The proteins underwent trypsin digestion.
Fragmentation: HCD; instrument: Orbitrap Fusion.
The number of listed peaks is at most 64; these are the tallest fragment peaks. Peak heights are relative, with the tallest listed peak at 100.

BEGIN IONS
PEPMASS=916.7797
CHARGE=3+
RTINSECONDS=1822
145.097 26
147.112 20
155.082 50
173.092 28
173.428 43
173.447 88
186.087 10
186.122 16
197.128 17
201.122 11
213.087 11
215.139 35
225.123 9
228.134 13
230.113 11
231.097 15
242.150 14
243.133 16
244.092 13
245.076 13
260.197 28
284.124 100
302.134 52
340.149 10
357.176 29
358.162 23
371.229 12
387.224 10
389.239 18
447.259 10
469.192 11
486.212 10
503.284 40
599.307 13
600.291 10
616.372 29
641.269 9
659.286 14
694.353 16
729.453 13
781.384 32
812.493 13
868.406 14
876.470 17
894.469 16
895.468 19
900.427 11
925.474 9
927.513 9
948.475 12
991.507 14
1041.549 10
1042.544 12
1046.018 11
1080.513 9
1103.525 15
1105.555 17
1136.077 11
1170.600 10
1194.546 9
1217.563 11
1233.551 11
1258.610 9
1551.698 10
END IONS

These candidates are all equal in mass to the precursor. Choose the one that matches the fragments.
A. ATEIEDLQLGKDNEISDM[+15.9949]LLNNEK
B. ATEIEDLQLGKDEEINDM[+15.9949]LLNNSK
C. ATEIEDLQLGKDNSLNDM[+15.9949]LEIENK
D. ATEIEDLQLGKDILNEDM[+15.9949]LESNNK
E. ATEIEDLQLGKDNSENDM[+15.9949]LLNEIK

Choice E, ATEIEDLQLGKDNSENDM[+15.9949]LLNEIK. The b and y ion matches total 6 for A, 6 for B, 7 for C, 6 for D and 14 for E.

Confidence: very high
Marked peaks:
- a2, 145.097
- y1, 147.112
- b2-H2O, 155.082
- b2, 173.092
- internal GK, 186.122
- internal TE-H2O, 213.087
- internal EI-CO, 215.139
- internal EI-H2O, 225.123
- internal LN, 228.134
- internal TE, 231.097
- internal LQ, 242.150
- internal EI, 243.133
- internal EN, 244.092
- internal ED, 245.076
- y2, 260.197
- b3-H2O, 284.124
- b3, 302.134
- internal IED-H2O, 340.149
- internal DLQ, 357.176
- internal IED, 358.162
- y3-H2O, 371.229
- y3, 389.239
- y4, 503.284
- y5, 616.372
- b6-H2O, 641.269
- b6, 659.286
- y6, 729.453
- y15 2+, 868.406
- y7, 876.470
- b8, 900.427
- y8-CH4SO, 927.513
- y8, 991.507
- y9-CH4SO, 1041.549
- y9-CH4SO M+1, 1042.544
- y9, 1105.555
- y10-CH4SO, 1170.600
- y10-NH3, 1217.563